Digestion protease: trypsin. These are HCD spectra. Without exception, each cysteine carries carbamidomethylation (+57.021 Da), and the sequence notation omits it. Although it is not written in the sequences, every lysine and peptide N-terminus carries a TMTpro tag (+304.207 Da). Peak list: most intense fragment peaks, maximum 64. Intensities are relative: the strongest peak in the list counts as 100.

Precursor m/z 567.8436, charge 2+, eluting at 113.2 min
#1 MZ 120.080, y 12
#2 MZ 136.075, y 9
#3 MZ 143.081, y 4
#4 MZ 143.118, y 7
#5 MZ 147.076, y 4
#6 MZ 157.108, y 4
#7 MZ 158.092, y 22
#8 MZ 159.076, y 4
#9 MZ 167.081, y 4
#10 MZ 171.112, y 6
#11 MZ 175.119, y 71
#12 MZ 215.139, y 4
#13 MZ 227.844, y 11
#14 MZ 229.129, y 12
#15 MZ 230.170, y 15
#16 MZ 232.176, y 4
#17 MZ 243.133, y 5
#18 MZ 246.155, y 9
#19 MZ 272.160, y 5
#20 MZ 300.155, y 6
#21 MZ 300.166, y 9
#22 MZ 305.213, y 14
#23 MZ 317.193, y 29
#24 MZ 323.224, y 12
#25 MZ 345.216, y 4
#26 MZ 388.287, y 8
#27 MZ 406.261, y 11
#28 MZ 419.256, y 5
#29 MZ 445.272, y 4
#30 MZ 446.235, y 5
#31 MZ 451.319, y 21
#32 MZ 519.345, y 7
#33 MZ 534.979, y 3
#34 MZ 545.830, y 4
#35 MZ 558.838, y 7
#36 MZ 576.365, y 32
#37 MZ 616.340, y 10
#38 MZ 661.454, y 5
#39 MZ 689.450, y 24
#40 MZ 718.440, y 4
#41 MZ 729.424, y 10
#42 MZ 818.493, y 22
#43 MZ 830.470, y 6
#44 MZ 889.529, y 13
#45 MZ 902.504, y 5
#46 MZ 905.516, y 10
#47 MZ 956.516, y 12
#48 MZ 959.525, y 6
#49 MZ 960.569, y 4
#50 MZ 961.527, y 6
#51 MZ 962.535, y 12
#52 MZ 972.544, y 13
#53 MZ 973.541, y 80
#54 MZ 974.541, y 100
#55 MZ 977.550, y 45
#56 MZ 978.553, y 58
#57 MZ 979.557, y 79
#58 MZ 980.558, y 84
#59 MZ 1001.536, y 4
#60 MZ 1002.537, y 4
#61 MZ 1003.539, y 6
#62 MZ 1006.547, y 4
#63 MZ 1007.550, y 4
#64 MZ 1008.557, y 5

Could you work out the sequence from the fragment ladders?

The precursor ion at m/z 567.8436 carries charge 2+, so its neutral mass is 1133.673 Da.

y ions read from the C-terminal end; the starting point is water plus a proton (19.018):
y1 175.119: +156.101 = R
y2 246.155: +71.036 = A
y3 317.193: +71.038 = A
y4 446.235: +129.042 = E
y6 616.340: +170.105 = a gap that fits A + V, or G + L/I (order open)
y7 729.424: +113.084 = L/I
MH+ exceeds the last y ion by 405.26, corresponding to T with the terminal +304.21

Here is the b series, read from the N-terminus and starting from a proton (1.007):
b1 406.261: +405.254 = T with the terminal +304.21
b2 519.345: +113.084 = L/I
b3 576.365: +57.020 = G
b4 689.450: +113.085 = L/I
b5 818.493: +129.043 = E
b6 889.529: +71.036 = A
b7 960.569: +71.040 = A
MH+ less water exceeds the last b ion by 156.10, corresponding to R

The matched sequence, TLGIEAAR, has a theoretical mass of 1133.673 Da. Telling L from I takes more than these masses.

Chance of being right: 0.99
Assigned peaks: y1 175.119, y2 246.155, y3 317.193, y4 446.235, y6 616.340, y7 729.424, b1 406.261, b2 519.345, b3 576.365, b4 689.450, b5 818.493, b6 889.529, b7 960.569, y1-18 157.108, y1-17 158.092, y2-17 229.129, y3-17 300.166, a4 661.454, prec-18^2 558.838, internal GIE 300.155, whole tag 305.213